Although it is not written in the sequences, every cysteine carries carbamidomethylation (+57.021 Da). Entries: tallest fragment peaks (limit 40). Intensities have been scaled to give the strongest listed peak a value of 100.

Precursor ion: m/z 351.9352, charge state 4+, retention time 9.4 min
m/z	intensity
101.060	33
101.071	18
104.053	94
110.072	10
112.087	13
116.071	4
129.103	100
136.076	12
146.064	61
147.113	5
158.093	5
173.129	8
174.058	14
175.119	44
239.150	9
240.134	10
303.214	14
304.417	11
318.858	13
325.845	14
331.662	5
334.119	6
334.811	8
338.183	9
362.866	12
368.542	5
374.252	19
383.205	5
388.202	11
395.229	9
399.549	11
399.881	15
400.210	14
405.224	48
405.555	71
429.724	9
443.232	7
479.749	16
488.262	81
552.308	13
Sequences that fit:
#1 [Acetyl]-MQKGERQMAKR (very strong, 99%)
PTMs: acetylation on the N-terminus; Molecular formula: C56H101N21O17S2; Precursor mass error: -0.6 ppm; Protein's organism: Homo sapiens; Observed mass: 1403.712 Da
Identified fragments:
101.060	33	?
101.071	18	imm Q
104.053	94	imm M
110.072	10	?
112.087	13	imm R-NH3
116.071	4	?
129.103	100	?
136.076	12	?
146.064	61	a(1)+
147.113	5	?
158.093	5	y(1)-NH3+
173.129	8	?
174.058	14	b(1)+
175.119	44	y(1)+
239.150	9	?
240.134	10	?
303.214	14	y(2)+
304.417	11	?
318.858	13	?
325.845	14	y(8)+++
331.662	5	?
334.119	6	?
334.811	8	?
338.183	9	?
362.866	12	?
368.542	5	y(9)+++
374.252	19	y(3)+
383.205	5	?
388.202	11	?
395.229	9	y(6)++
399.549	11	?
399.881	15	?
400.210	14	?
405.224	48	?
405.555	71	?
429.724	9	?
443.232	7	?
479.749	16	y(8)-NH3++
488.262	81	y(8)++
552.308	13	y(9)++

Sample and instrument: Material from Homo sapiens was analysed. Sample details: material: ejaculated spermatozoa. For digestion, trypsin was used. Ion dissociation was performed by HCD.